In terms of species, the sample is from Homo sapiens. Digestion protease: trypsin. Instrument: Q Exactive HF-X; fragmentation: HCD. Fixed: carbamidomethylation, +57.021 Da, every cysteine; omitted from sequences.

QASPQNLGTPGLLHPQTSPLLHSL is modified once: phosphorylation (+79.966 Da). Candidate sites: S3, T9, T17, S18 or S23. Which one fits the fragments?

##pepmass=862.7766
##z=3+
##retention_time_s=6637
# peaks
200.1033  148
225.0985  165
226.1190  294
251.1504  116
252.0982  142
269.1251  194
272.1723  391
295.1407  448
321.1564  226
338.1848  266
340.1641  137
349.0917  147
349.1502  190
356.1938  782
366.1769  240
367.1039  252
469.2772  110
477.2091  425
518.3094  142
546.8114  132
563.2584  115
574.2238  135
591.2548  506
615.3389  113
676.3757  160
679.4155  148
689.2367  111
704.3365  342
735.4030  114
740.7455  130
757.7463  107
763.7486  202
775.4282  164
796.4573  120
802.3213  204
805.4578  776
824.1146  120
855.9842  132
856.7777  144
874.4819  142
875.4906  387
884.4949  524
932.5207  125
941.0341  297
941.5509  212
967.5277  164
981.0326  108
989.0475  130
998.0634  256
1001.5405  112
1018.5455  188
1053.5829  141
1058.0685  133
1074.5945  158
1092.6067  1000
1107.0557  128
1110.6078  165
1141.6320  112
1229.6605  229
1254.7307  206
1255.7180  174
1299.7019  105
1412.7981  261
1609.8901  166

With the modification at S3, the peptide reads QAS(ph)PQNLGTPGLLHPQTSPLLHSL. y17^2 at 884.4949, y18^2 at 941.0341 and y19^2 at 998.0634 can be matched with the modification on S3, but not with it on T9. The fragment evidence, y15^2 at 805.4578, y17^2 at 884.4949 and y10 at 1092.6067, agrees with S3 but not with T17. S3, not S18, is consistent with y15^2 at 805.4578, y17^2 at 884.4949 and y10 at 1092.6067.

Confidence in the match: confident, 99%
Interpreted peaks:
| m/z | ion |
|---|---|
| 1092.61 | y10 |
| 356.19 | y3 |
| 805.46 | y15^2 |
| 884.49 | y17^2 |
| 875.49 | y17-H2O^2 |
| 941.03 | y18^2 |
| 226.12 | internal-PQ |
| 338.18 | y3-H2O |
| 998.06 | y19^2 |
| 367.10 | b3 |
| 366.18 | b4-H3PO4 |
| 1229.66 | y11 |
| 802.32 | b7-NH3 |
| 269.13 | b3-H3PO4 |
| 1609.89 | y15 |
| 1110.61 | y21^2 |
| 225.10 | internal-HS |
| 1074.59 | y10-H2O |
| 200.10 | b2 |
| 679.42 | y6 |
| 349.09 | b3-H2O |
| 856.78 | precursor-H2O^3 |
| 518.31 | internal-PGLLH |
| 1053.58 | y20-NH3^2 |
| 340.16 | internal-PQN |
| 546.81 | y10^2 |
| 855.98 | y16^2 |
| 740.75 | y21^3 |
| 989.05 | y19-H2O^2 |
| 1107.06 | b21-H2O^2 |
| 932.52 | y18-NH3^2 |
| 796.46 | y15-H2O^2 |
| 251.15 | internal-LH |
| 615.34 | y11^2 |
| 689.24 | b6-NH3 |
| 469.28 | y4 |